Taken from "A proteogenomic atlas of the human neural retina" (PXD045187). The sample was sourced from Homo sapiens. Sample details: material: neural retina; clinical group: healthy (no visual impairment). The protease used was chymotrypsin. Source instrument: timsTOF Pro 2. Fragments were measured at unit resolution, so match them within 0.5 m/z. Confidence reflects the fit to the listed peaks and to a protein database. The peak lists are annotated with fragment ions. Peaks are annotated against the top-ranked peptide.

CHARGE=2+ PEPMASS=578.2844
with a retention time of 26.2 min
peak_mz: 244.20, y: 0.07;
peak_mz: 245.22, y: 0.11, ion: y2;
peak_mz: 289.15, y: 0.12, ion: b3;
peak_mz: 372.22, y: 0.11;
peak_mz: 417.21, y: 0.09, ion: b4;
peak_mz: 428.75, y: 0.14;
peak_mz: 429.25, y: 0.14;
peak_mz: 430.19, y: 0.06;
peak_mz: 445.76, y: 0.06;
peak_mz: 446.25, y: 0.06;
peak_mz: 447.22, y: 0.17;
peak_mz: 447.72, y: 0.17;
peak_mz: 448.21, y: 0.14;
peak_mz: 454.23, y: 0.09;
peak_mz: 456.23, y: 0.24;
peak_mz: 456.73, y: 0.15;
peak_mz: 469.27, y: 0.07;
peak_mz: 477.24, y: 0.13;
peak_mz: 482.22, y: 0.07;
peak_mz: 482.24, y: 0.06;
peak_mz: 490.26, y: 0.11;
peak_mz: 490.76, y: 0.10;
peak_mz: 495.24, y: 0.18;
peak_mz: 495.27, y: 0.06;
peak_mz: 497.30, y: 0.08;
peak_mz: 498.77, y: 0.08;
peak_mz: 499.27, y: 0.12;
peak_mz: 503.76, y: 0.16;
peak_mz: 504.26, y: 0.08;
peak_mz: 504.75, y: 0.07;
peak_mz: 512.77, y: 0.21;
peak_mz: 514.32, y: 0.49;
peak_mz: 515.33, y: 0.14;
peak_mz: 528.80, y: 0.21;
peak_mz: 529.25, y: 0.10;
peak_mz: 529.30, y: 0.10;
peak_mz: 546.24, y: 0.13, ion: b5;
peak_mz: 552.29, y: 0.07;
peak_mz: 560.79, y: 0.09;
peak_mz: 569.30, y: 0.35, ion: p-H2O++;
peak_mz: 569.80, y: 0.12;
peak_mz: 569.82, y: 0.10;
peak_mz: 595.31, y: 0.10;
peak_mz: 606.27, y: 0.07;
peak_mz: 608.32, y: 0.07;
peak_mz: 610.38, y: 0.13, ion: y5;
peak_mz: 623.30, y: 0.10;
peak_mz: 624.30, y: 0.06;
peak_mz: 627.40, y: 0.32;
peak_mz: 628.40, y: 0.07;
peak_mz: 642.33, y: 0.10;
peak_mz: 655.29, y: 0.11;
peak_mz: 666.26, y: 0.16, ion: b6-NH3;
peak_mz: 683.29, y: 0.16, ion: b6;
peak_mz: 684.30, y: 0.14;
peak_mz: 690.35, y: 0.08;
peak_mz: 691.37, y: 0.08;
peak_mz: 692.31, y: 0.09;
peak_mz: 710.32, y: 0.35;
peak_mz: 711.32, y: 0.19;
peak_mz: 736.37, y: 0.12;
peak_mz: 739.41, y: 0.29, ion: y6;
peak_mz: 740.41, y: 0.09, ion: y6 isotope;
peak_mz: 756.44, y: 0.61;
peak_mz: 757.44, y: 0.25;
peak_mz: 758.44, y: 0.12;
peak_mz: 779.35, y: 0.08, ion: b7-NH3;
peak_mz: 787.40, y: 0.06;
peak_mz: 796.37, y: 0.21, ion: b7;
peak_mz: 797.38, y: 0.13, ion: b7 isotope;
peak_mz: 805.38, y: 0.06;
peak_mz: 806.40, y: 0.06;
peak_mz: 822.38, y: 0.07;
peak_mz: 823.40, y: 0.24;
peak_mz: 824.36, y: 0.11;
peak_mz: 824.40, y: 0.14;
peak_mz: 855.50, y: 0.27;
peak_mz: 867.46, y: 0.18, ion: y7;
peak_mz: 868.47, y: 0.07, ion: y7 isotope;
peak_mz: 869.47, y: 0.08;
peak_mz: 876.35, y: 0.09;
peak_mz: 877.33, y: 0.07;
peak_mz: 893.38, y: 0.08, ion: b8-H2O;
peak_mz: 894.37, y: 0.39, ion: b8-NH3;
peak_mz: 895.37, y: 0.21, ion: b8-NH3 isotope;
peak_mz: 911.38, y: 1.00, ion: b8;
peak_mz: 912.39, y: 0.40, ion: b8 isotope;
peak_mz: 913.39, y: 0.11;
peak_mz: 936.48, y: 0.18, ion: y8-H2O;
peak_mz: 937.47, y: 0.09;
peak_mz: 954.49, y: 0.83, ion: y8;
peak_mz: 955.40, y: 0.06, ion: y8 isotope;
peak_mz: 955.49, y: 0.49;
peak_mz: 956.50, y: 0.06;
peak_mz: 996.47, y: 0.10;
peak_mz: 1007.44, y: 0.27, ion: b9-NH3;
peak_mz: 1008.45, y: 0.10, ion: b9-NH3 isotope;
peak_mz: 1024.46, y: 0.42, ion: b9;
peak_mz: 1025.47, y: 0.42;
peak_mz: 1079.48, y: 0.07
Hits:
  SNSQEHLDLL (firm)
Chemical formula: C48H78N14O19
Precursor error: -2.2 ppm
Intensity explained: 38%
Backbone bonds with an ion: 8 of 9
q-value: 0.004
Protein's organism: Homo sapiens
Precursor neutral mass: 1154.554 Da